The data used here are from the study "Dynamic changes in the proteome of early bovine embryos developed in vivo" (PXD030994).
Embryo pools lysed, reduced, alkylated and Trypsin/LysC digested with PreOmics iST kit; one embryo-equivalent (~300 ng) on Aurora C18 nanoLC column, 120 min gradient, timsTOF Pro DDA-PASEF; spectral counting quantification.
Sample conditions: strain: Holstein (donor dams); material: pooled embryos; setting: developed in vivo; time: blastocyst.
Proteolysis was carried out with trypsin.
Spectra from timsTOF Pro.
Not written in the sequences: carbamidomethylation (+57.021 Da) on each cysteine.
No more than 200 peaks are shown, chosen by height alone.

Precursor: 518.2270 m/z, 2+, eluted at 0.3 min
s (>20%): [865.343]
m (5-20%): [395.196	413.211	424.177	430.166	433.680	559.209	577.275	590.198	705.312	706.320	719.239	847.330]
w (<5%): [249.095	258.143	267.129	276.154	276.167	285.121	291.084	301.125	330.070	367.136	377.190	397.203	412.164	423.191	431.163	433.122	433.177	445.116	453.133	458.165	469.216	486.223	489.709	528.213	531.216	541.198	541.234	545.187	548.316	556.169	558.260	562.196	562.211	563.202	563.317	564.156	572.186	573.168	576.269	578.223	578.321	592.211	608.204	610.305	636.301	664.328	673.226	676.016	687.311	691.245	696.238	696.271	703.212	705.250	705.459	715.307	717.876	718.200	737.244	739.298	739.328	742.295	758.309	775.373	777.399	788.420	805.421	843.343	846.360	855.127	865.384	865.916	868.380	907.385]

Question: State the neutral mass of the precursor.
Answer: Multiplying (m/z − 1.00728) by 2 gives a neutral mass of 1034.439 Da.

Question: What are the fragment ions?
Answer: 258.143 = y2-H2O; 276.154 = y2; 301.125 = int YH; 395.196 = y3-H2O; 413.211 = y3; 424.177 = y6-H2O++; 430.166 = int EYH; 433.177 = y6++; 489.709 = y7++; 558.260 = y4-H2O; 559.209 = int EYHE; 576.269 = y4; 590.198 = int CEYH; 687.311 = y5-H2O; 705.312 = y5; 706.320 = y5 isotope; 742.295 = b6-H2O; 847.330 = y6-H2O; 865.343 = y6

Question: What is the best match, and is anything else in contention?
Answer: GICEYHEK - 0.99

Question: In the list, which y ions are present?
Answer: y2, y3, y4, y5, y6 and y7.

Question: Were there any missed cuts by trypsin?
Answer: Zero.

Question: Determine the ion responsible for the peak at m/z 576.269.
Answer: The peak at m/z 576.269 belongs to y4, i.e. the last 4 residues (YHEK), charge 1+.

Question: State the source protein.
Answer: Protein SGT1 homolog (SUGT1, Q2KIK0), residues 87 to 94.